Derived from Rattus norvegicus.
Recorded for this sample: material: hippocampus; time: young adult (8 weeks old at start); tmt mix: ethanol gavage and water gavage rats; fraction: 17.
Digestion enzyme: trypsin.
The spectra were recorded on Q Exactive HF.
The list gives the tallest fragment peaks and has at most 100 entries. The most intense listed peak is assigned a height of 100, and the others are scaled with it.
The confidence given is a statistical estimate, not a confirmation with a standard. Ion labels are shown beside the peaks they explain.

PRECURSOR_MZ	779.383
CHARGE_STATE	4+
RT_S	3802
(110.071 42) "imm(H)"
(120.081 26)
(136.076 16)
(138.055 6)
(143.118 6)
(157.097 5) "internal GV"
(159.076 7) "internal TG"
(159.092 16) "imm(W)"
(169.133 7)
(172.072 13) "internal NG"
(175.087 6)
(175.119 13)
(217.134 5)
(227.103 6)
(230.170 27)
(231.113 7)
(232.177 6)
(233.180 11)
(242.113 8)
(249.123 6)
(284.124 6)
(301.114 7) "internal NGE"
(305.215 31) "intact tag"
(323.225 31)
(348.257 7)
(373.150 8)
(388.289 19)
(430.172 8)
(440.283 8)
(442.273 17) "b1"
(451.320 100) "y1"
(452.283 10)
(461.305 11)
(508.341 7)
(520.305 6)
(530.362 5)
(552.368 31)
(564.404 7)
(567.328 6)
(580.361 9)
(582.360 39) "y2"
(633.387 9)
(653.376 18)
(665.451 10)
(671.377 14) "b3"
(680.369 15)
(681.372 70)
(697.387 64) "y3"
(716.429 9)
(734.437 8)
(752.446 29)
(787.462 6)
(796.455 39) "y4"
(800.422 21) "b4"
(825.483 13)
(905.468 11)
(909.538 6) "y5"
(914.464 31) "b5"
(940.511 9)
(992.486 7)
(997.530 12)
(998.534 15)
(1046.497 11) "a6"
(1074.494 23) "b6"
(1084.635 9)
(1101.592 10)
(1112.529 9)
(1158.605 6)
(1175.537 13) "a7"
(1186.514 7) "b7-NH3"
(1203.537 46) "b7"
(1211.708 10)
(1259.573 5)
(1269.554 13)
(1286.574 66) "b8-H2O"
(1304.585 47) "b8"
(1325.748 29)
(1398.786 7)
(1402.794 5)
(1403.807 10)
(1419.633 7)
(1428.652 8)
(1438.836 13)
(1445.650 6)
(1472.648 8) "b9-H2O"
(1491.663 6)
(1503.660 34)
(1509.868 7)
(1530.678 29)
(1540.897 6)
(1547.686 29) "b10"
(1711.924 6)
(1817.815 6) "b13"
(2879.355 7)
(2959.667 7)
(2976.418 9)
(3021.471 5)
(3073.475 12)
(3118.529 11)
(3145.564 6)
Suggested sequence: [TMTpro]-HTQENC[Carbamidomethyl]ETWGVNGETGTLVDMK[TMTpro] (0.99)
PTMs: a TMTpro tag on the N-terminus, carbamidomethylation on C6 and a TMTpro tag on K22; Theoretical neutral mass: 3113.5043 Da; Bond coverage: 14 of 21; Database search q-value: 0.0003; Protein's organism: Rattus norvegicus; Residues the ladder does not order: T2-Q3, W9-G10, V11-G13, E14-T17